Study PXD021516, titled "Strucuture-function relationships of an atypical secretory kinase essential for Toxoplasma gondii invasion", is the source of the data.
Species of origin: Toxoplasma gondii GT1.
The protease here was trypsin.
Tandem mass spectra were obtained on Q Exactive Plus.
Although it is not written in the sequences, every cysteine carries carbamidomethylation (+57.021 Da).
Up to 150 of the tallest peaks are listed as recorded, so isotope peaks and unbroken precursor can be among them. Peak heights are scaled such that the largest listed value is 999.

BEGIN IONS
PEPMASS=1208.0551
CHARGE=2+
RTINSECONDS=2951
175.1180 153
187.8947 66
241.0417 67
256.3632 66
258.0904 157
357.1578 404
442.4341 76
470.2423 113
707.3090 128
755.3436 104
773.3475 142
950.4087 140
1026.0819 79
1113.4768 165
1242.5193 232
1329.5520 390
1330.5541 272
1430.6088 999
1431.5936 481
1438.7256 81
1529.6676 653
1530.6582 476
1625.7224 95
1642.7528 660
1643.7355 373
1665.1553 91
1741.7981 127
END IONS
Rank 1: ITDSPCVLVTSEYGWSANMER (near certain, 99%)
Modified residues: only the fixed ones
Formula: C103H159N27O36S2
Calculated monoisotopic mass: 2414.0882 Da
Error: +3.1 ppm
Explained intensity: 78%
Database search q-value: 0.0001
Protein: Heat shock protein HSP90 (TGGT1_288380, A0A125YVB6)
Location: 569-589
Protein's organism: Toxoplasma gondii
Neutral mass: 2414.096 Da
Residues the ladder does not order: I1-V7, G14-W15, S16-E20
Assignments: 1430.6088: y12, 1642.7528: y14, 1529.6676: y13, 1530.6582: y13 iso1, 357.1578: internal-PCV, 1329.5520: y11, 1330.5541: y11 iso1, 1242.5193: y10, 1113.4768: y9, 258.0904: internal-PC, 175.1180: y1, 773.3475: b7, 950.4087: y8, 707.3090: y6, 470.2423: internal-PCVL, 755.3436: b7-H2O, 1625.7224: y14-NH3